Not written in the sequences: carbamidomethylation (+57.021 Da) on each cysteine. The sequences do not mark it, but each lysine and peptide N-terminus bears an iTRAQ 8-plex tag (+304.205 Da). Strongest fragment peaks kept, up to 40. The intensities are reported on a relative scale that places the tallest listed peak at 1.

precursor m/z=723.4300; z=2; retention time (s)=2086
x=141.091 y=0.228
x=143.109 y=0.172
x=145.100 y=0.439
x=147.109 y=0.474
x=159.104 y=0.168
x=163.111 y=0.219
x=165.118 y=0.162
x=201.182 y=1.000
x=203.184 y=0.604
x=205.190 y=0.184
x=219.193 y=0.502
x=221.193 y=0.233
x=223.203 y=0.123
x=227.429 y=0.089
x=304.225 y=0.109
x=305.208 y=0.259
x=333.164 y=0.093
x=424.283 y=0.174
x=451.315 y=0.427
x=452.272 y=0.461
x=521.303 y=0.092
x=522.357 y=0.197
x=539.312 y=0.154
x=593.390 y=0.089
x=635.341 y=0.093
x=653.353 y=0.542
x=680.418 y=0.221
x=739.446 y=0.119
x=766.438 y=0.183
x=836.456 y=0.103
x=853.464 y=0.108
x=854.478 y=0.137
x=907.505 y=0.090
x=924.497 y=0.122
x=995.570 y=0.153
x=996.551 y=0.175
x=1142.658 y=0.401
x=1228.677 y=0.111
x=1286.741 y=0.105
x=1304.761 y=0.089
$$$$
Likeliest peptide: FSNISAAK
Assignment confidence: 99%
Formula: C51[13C]14H108N16[15N]2O18; Mass error: -3.1 ppm; Explained intensity: 34%; Residues whose order the peaks leave open: none
Ion assignments:
ion	m/z
y1	451.315
y2	522.357
y3	593.390
y4	680.418
b1	452.272
b2	539.312
b3	653.353
b4	766.438
b5	853.464
b6	924.497
b2-H2O	521.303
b3-H2O	635.341
b5-NH3	836.456
a1	424.283
intact tag	305.208

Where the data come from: The sample material stems from Capra hircus. Recorded for this sample: strain: Anhui white goat; material: ovary; itraq mix: prepubertal and pubertal ovaries. Proteolytic enzyme: trypsin. Spectra were acquired on Q Exactive HF.